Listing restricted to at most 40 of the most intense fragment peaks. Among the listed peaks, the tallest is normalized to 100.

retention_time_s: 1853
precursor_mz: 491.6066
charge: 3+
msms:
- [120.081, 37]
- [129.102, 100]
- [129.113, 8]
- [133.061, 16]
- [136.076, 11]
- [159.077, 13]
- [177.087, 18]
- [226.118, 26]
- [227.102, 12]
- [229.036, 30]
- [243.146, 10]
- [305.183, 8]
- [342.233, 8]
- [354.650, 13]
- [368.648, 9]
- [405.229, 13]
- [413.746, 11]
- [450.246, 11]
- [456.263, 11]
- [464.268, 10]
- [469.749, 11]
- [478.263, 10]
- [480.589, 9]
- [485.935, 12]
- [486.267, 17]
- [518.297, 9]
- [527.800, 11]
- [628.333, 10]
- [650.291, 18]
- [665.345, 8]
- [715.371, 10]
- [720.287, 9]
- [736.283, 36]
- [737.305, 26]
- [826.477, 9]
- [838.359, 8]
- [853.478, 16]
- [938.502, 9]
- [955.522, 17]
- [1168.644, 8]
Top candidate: KLRAELDEVNKSA, high, 90%
Chemical formula: C62H109N19O22 | Calculated monoisotopic mass: 1471.7995 Da | Precursor error: -1.0 ppm | Backbone bonds with an ion: 5 of 12 | Protein: Lamin-B2 (LMNB2, Q03252) | Species: Homo sapiens | Neutral mass: 1471.798 Da
Peak identities: 129.113 R immonium, 159.077 y2-H2O+, 177.087 y2+, 305.183 y3+, 405.229 b7-NH3++, 413.746 b7++, 469.749 b8-NH3++, 478.263 b8++, 485.935 precursor-NH3+++, 486.267 precursor-NH3+++ M+1, 518.297 y5+, 527.800 b9++, 826.477 b7+, 938.502 b8-NH3+, 955.522 b8+, 1168.644 b10+

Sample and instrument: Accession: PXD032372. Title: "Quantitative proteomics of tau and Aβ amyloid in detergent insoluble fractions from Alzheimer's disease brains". Sample: Homo sapiens. Sample conditions: material: frontal cortex; clinical group: Alzheimer's disease. Protein digestion was performed with Lys-N. The fragmentation method was HCD, and the measurements were made on Orbitrap Eclipse.